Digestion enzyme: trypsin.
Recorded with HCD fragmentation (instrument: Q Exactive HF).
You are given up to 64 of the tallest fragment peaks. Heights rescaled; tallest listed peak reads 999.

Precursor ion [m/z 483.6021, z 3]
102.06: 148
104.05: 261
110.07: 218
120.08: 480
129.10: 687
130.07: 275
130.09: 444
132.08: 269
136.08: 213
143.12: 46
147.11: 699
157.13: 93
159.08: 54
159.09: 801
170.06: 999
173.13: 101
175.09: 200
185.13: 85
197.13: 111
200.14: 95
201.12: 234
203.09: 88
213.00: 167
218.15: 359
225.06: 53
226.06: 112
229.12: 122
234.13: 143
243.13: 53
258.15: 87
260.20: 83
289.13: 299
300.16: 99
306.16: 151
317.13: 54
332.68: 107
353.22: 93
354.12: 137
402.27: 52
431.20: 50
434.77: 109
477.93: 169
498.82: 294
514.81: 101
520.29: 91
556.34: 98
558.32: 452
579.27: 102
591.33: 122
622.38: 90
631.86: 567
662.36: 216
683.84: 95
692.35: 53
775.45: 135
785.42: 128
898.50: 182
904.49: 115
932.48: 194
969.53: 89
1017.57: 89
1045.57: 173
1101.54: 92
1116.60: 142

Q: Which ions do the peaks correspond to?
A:
y1 +K	147.11
y2 +A	218.15
y4 +AL	402.27
y9++	514.81
y10++ +S	558.32
y11++ +F	631.86
y1-H2O	129.10
y1-NH3	130.09
y2-H2O	200.14
y2-NH3	201.12
y8-NH3	898.50
b9-NH3	1101.54
a2	306.16
precursor-NH3+++	477.93
internal EVA	300.16
immonium E	102.06
immonium F	120.08
immonium W	159.09

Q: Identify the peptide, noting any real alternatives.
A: WFSLEREVALAK (near certain)

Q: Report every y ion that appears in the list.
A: y1, y2, y4, y9, y10 and y11.